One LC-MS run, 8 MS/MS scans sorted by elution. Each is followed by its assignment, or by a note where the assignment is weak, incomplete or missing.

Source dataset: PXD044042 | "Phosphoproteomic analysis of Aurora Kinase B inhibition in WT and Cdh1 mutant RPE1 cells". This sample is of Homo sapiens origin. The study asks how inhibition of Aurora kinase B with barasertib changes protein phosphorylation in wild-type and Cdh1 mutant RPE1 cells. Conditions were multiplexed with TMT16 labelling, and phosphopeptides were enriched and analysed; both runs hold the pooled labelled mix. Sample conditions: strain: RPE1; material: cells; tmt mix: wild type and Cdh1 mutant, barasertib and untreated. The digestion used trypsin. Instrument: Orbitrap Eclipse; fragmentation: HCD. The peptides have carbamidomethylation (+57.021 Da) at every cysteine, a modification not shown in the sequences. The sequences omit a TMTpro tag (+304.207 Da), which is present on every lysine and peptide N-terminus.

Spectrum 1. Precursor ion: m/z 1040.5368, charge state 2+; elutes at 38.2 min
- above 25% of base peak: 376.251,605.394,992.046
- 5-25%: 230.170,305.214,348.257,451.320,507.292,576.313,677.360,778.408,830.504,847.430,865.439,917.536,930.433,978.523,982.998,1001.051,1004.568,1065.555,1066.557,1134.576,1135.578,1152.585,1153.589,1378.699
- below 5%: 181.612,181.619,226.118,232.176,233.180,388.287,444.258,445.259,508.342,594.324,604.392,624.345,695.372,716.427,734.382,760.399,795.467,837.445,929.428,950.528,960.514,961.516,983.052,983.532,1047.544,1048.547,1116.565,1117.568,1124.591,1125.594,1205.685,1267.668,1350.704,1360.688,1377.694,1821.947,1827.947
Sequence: AMSTT(ph)SISSPQPGK
Confidence: 0.50
Alternative assignments: AMSTTS(ph)ISSPQPGK - 0.40
Protein match: Drebrin-like protein (DBNL, Q9UJU6) | Location: 267-280 | Measured neutral mass: 2079.059 Da
Interpreted peaks (first sequence): 226.118 internal PQ, 305.214 cleaved tag, 348.257 a1, 376.251 b1, 451.320 y1, 507.292 b2, 508.342 y2, 576.313 b3-H2O, 594.324 b3, 605.394 y3, 677.360 b4-H2O, 695.372 b4, 716.427 y4-NH3, 778.408 b5-H3PO4, 830.504 y5, 865.439 b6-H3PO4, 917.536 y6, 978.523 b7-H3PO4, 1004.568 y7, 1065.555 b8-H3PO4, 1066.557 b8-H3PO4 isotope, 1152.585 b9-H3PO4, 1377.694 b11-H3PO4

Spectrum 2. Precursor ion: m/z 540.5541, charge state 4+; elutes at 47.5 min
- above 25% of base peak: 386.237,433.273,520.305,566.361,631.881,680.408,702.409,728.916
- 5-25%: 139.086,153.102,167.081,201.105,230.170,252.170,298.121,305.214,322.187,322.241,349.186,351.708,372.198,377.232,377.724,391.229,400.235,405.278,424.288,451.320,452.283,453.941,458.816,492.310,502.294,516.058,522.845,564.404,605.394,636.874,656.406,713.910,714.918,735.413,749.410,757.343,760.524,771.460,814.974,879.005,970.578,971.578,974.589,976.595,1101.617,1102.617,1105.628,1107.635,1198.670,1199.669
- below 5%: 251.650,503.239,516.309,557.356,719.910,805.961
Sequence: QSLS(ph)PMSQRPVLK
Confidence: 0.99
Matched intensity: 61% | Bond coverage: 10 of 12 | Protein match: Protein diaphanous homolog 3 (DIAPH3, Q9NSV4) | Location: 1090-1102 | Measured neutral mass: 2158.187 Da | Residues the ladder does not order: L3-S4, P10-V11
Interpreted peaks: 305.214 cleaved tag, 372.198 internal SQR, 405.278 a1, 433.273 b1, 451.320 y1, 453.941 y9+++, 458.816 y5++, 492.310 a2, 502.294 b2-H2O, 503.239 internal MSQR, 516.058 parent-H3PO4++++, 516.309 parent-H3PO4++++ isotope, 520.305 b2, 522.845 y6++, 557.356 y7-H2O++, 564.404 y2, 566.361 y7++, 605.394 a3, 631.881 y8++, 680.408 y9++, 702.409 b4-H3PO4, 714.918 y10-H3PO4++, 749.410 b11-H3PO4++, 760.524 y4, 771.460 y11-H3PO4++, 805.961 b12-H3PO4++, 814.974 y12-H3PO4++

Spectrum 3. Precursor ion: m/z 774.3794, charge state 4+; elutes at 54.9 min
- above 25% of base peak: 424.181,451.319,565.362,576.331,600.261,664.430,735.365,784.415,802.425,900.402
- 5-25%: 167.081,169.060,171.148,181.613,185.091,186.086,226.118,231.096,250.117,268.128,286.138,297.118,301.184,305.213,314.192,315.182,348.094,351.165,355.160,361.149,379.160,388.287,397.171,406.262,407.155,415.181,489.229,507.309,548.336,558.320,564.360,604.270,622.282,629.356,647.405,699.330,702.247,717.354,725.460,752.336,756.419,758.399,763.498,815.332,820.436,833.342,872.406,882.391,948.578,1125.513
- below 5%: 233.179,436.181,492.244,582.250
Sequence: TTS(ph)PEPQES(ph)PTLPSTEGQVVNK
Confidence: 0.75
Alternative assignments: TTS(ph)PEPQESPTLPS(ph)TEGQVVNK - 0.05; TTS(ph)PEPQESPT(ph)LPSTEGQVVNK - 0.05
Protein match: Smoothelin (SMTN, P53814) | Location: 243-264 | Measured neutral mass: 3093.488 Da
Interpreted peaks (first sequence): 167.081 internal PS-H2O, 185.091 internal PS, 186.086 internal GQ, 226.118 internal PQ, 231.096 internal TE, 268.128 internal PST-H2O, 286.138 internal PST, 305.213 cleaved tag, 355.160 internal EPQ, 406.262 b1, 415.181 internal PSTE, 451.319 y1, 507.309 b2, 548.336 y2-NH3, 565.362 y2, 576.331 b3-H3PO4, 600.261 internal PSTEGQ, 647.405 y3-NH3, 664.430 y3, 763.498 y4, 802.425 b5-H3PO4, 872.406 a5, 882.391 b5-H2O, 900.402 b5, 948.578 y6, 1125.513 b7

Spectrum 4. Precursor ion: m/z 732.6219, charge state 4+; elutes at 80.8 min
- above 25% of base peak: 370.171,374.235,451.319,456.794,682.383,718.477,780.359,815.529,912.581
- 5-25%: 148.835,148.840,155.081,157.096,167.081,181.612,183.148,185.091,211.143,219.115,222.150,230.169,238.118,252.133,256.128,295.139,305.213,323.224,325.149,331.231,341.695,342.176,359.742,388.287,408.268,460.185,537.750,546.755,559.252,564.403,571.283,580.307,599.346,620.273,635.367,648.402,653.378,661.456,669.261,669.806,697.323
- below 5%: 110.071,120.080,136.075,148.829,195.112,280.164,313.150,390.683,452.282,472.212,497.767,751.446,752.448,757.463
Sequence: S(ph)PQT(ph)PSQM(ox)VPLPSANPPGPLK
Confidence: 0.90
Matched intensity: 69% | Bond coverage: 8 of 20 | Protein match: B-cell CLL/lymphoma 9-like protein (BCL9L, Q86UU0) | Location: 954-974 | Measured neutral mass: 2926.458 Da | Residues the ladder does not order: P2-Q3, T4-N15
Interpreted peaks: 155.081 internal PG, 157.096 internal PS-CO, 167.081 internal PS-H2O, 183.148 internal PL-CO, 185.091 internal PS, 195.112 internal PP, 211.143 internal PL, 238.118 internal PSA-H2O, 252.133 internal PPG, 256.128 internal PSA, 295.139 internal PSQ-H2O, 305.213 cleaved tag, 313.150 internal PSQ, 331.231 y3++, 359.742 y4++, 370.171 internal PSAN, 408.268 y5++, 451.319 y1, 456.794 y6++, 460.185 internal PSQM(ox), 472.212 b1, 559.252 internal PSQM(ox)V, 564.403 y2, 580.307 internal PLPSAN, 599.346 b3-H3PO4, 661.456 y3, 697.323 b3, 718.477 y4, 780.359 b4-H3PO4, 815.529 y5, 912.581 y6

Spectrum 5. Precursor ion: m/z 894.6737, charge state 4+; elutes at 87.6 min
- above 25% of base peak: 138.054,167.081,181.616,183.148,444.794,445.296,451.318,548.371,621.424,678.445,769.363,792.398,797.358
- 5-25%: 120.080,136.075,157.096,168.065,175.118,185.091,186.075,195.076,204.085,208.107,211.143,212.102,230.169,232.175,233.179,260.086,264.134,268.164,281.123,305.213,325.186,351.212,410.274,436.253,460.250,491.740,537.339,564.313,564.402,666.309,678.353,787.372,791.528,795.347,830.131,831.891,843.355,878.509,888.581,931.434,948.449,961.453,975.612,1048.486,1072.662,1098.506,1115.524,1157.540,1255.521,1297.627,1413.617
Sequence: MQNNSS(ph)PSIS(ph)PNTSFTSDGSPSPLGGIK
Confidence: 0.30
Alternative assignments: MQNNSS(ph)PSISPNTSFTSDGS(ph)PSPLGGIK - 0.10; MQNNSS(ph)PS(ph)ISPNTSFTSDGSPSPLGGIK - 0.10; MQNNS(ph)SPSIS(ph)PNTSFTSDGSPSPLGGIK - 0.05
Measured neutral mass: 3574.666 Da
Interpreted peaks (first sequence): 120.080 Imm-F, 157.096 internal PS-CO, 167.081 internal PS-H2O, 183.148 internal PL-CO, 185.091 internal PS, 211.143 internal PL, 212.102 internal PN, 260.086 internal SDG, 268.164 internal PLG, 305.213 cleaved tag, 325.186 internal PLGG, 436.253 b1, 444.794 y6++, 445.296 y6++ isotope, 451.318 y1, 564.313 b2, 564.402 y2, 621.424 y3, 678.353 b3, 678.445 y4, 791.528 y5, 792.398 b4, 888.581 y6, 948.449 b6-H3PO4, 975.612 y7, 1072.662 y8

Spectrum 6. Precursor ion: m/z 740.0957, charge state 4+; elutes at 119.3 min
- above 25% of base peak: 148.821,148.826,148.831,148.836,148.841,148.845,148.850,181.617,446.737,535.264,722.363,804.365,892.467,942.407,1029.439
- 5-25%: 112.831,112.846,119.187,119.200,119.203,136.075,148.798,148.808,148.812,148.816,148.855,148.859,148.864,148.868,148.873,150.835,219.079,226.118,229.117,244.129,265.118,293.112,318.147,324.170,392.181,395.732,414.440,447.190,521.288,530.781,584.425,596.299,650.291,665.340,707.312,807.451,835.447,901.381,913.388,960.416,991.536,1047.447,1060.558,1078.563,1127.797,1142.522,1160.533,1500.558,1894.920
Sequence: SESGGLGVSMVEYVLSSS(ph)PGDSCLR
Confidence: 0.75
Alternative assignments: SESGGLGVSMVEYVLSS(ph)SPGDSCLR - 0.20
Protein match: Pumilio homolog 1 (PUM1, Q14671) | Location: 212-236 | Measured neutral mass: 2956.354 Da
Interpreted peaks (first sequence): 136.075 Imm-Y, 226.118 internal GVS-H2O, 244.129 internal GVS, 318.147 internal VSM, 392.181 internal VEY, 447.190 internal SMVE, 521.288 b2, 535.264 y4, 650.291 y5, 665.340 b4, 707.312 y6, 722.363 b5, 804.365 y7, 807.451 a6, 835.447 b6, 892.467 b7, 960.416 y9-H3PO4, 991.536 b8, 1047.447 y10-H3PO4, 1060.558 b9-H2O, 1078.563 b9, 1160.533 y11-H3PO4

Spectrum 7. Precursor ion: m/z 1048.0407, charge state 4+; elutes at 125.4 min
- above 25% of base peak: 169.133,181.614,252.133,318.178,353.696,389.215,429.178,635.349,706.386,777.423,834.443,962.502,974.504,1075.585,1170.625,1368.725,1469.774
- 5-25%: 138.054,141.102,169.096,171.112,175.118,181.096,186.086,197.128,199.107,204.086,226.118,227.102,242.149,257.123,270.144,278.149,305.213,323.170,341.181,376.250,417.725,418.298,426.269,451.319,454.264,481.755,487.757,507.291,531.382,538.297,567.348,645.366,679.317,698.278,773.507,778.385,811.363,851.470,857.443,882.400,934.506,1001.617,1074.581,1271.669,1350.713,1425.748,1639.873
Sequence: AMQAAGQIPAT(ph)ALLPTM(ox)TPDGLAVTPTPVPVVGSQMTR
Confidence: 0.40
Alternative assignments: AMQAAGQIPATALLPTM(ox)T(ph)PDGLAVTPTPVPVVGSQMTR - 0.40; AMQAAGQIPATALLPT(ph)M(ox)TPDGLAVTPTPVPVVGSQMTR - 0.10
Protein match: Splicing factor U2AF 65 kDa subunit (U2AF2, P26368) | Location: 109-146 | Measured neutral mass: 4188.134 Da
Interpreted peaks (first sequence): 141.102 internal PA-CO, 169.096 internal PA, 169.133 internal PV-CO, 171.112 internal GL, 175.118 y1, 181.096 internal PT-H2O, 186.086 internal GQ, 197.128 internal PV, 199.107 internal PT, 242.149 internal QI, 257.123 internal AGQ, 305.213 cleaved tag, 376.250 b1, 487.757 y9++, 507.291 b2, 635.349 b3, 679.317 y6, 706.386 b4, 777.423 b5, 778.385 y7, 834.443 b6, 934.506 a7, 962.502 b7, 974.504 y9, 1075.585 b8, 1170.625 y11, 1271.669 y12, 1350.713 y13-H2O, 1368.725 y13, 1469.774 y14, 1639.873 y16

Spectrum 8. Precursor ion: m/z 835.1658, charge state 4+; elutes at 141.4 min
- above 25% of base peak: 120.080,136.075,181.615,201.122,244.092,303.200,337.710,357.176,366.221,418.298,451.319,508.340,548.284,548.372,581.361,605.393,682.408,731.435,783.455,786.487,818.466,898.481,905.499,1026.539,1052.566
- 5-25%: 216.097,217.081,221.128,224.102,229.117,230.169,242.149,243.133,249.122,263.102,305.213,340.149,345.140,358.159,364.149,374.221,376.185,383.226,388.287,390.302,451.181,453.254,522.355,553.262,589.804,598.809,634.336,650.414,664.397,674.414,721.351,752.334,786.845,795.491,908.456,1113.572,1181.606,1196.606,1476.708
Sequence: LYTTDQSTFDILQDLEFSSGS(ph)PGK
Confidence: 0.99
Matched intensity: 77% | Bond coverage: 11 of 23 | Protein match: Glucocorticoid receptor (NR3C1, P04150) | Location: 183-206 | Measured neutral mass: 3336.634 Da | Residues the ladder does not order: T8-D10, I11-S21
Interpreted peaks: 120.080 Imm-F, 136.075 Imm-Y, 201.122 internal DI-CO, 216.097 internal QS, 217.081 internal TD, 221.128 internal TF-CO, 229.117 internal DI, 242.149 internal LQ, 243.133 internal LE, 244.092 internal DQ, 249.122 internal TF, 263.102 internal FD, 303.200 y3++, 305.213 cleaved tag, 337.710 y4-H3PO4++, 340.149 internal DLE-H2O, 345.140 internal TDQ, 357.176 internal LQD, 358.159 internal DLE, 364.149 internal TFD, 366.221 y5-H3PO4++, 376.185 internal FDI, 390.302 a1, 418.298 b1, 451.181 internal STFD, 451.319 y1, 453.254 y7-H3PO4++, 508.340 y2, 581.361 b2, 605.393 y3, 664.397 b3-H2O, 674.414 y4-H3PO4, 682.408 b3, 731.435 y5-H3PO4, 783.455 b4, 818.466 y6-H3PO4, 898.481 b5, 905.499 y7-H3PO4, 1026.539 b6, 1052.566 y8-H3PO4, 1113.572 b7, 1181.606 y9-H3PO4, 1196.606 b8-H2O, 1476.708 b10